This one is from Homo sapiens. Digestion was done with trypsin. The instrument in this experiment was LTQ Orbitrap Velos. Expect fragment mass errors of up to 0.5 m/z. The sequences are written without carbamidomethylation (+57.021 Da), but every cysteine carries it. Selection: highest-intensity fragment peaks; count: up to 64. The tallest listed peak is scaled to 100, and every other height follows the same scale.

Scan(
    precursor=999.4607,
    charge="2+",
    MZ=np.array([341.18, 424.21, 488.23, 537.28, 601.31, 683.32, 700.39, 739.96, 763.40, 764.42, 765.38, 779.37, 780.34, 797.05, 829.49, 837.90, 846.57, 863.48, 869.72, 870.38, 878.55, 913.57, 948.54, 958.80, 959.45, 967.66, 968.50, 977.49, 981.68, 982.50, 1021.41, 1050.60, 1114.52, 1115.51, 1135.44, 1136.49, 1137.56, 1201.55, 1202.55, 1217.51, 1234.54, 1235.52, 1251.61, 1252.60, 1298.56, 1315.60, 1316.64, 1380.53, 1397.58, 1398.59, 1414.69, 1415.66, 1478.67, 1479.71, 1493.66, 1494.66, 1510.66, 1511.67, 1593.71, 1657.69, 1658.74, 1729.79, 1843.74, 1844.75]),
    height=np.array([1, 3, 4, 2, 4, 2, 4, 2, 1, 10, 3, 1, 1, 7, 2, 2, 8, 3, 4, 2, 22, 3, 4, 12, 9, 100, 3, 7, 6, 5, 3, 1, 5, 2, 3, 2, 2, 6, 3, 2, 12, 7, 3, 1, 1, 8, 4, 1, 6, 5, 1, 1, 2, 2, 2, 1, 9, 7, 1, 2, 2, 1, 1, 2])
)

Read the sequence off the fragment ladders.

Precursor (2+) at m/z 999.4607: neutral mass 1996.907 Da.

Start at 19.018 (water plus a proton) and follow the y series from the C-terminus:
y 341.18: +322.16 = a stretch that the mass alone does not identify
y 488.23: +147.05 = a gap consistent with F, or M(+15.99)
y 601.31: +113.08 = L/I
y 764.42: +163.11 = Y
y 863.48: +99.06 = V
y 977.49: +114.01 = N
y 1114.52: +137.03 = H
y 1201.55: +87.03 = S
y 1315.60: +114.05 = N
y 1478.67: +163.07 = Y
Step from the final y ion to the whole peptide (MH+): 519.24 = a stretch that the mass alone does not identify

b ladder from the N-terminus, baseline proton = 1.007:
b 683.32: +682.31 = a stretch that the mass alone does not identify
b 1021.41: +338.09 = a stretch that the mass alone does not identify
b 1135.44: +114.03 = N
b 1234.54: +99.10 = V
b 1397.58: +163.04 = Y
b 1510.66: +113.08 = L/I
b 1657.69: +147.03 = a gap consistent with F, or M(+15.99)
b 1843.74: +186.05 = a gap that could be W, or A + D, or E + G, or S + V
What remains between the final b ion and the whole peptide (MH+, less water)? 136.16 = a stretch that the mass alone does not identify

These steps get as far as <gap 519.24>YNSHNVYL<gap 147.03><gap 186.05><gap 136.16>, leaving the gaps open. L stands for leucine or isoleucine, which have the same mass.

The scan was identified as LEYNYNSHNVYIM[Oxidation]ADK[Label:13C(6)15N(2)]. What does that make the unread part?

Gap 519.24 -> LEYN (519.233)
Gap 147.03 -> M[Oxidation] (147.035)
Gap 186.05 -> AD (186.064)
Gap 136.16 -> K[Label:13C(6)15N(2)] (136.109)
Calculated mass 1996.908 Da; observed 1996.907 Da.

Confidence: very high
Marked peaks: 341.18 y3; 488.23 y4; 601.31 y5; 683.32 b5; 739.96 y12++; 764.42 y6; 765.38 y6 13C; 779.37 b6-H2O; 780.34 b6-NH3; 797.05 y13++; 863.48 y7; 878.55 y14++; 959.45 y8-H2O; 977.49 y8; 1021.41 b8; 1114.52 y9; 1115.51 y9 13C; 1135.44 b9; 1136.49 b9 13C; 1201.55 y10; 1202.55 y10 13C; 1217.51 b10-NH3; 1234.54 b10; 1235.52 b10 13C; 1315.60 y11; 1316.64 y11 13C; 1380.53 b11-NH3; 1397.58 b11; 1398.59 b11 13C; 1478.67 y12; 1479.71 y12 13C; 1493.66 b12-NH3; 1494.66 b12-NH3 13C; 1510.66 b12; 1511.67 b12 13C; 1657.69 b13; 1658.74 b13 13C; 1843.74 b15; 1844.75 b15 13C